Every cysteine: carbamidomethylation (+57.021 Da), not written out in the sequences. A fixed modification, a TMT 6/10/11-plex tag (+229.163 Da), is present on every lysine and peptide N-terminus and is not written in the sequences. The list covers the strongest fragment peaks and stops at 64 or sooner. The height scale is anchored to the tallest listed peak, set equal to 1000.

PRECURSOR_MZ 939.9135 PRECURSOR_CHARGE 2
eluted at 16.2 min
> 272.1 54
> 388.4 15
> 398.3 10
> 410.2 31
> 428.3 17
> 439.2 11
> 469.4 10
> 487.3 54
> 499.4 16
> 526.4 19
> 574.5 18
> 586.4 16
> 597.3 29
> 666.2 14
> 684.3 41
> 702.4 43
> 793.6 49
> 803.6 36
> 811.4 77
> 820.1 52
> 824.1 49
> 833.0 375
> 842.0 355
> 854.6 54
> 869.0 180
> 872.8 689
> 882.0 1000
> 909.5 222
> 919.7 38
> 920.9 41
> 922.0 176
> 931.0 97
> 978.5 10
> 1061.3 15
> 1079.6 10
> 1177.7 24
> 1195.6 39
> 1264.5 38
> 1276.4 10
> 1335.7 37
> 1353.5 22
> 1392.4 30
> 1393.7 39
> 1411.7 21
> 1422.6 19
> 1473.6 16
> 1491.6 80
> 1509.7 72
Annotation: y2 +PR = 272.1 | y3 +S[Phospho] = 439.2 | y5 +AS = 597.3 | y6 +S = 684.3 | y8 +PQ = 909.5 | y13 = 1491.6 | b3 +ASV = 487.3 | b5 +SQ = 702.4 | b6 +T = 803.6 | b9 +S[Phospho]PQ = 1195.6 | y4-H3PO4 = 428.3 | y5-H3PO4 = 499.4 | y6-H3PO4 = 586.4 | y8-H3PO4 = 811.4 | y9-H3PO4 = 978.5 | y10-H3PO4 = 1079.6 | y13-H3PO4 = 1393.7 | y13-H2O = 1473.6 | b9-H2O = 1177.7 | b10-H2O = 1264.5 | b11-H2O = 1335.7 | b13-H3PO4 = 1509.7 | p-H2O++ = 931.0
Top hit: ASVSQTS[Phospho]PQSASS[Phospho]PR, 0.90; ASVSQTS[Phospho]PQSAS[Phospho]SPR, 0.05
The fragments leave the site open.
Precursor mass error: +0.0 ppm; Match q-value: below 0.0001; Source protein: RB1-inducible coiled-coil protein 1 (RB1CC1, Q8TDY2); Organism: Homo sapiens; Precursor neutral mass: 1877.812 Da; Residues the ladder does not order: A1-S2, S4-Q5, P8-Q9, A11-S12, P14-R15

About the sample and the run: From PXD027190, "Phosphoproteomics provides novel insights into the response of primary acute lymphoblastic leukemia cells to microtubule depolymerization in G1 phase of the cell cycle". The sample was taken from Homo sapiens. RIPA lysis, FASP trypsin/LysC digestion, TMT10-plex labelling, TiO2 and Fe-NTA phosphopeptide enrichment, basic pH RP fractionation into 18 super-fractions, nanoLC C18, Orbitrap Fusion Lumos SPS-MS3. Digested with trypsin. The peptides were measured on Orbitrap Fusion Lumos. Expect fragment mass errors of up to 0.5 m/z.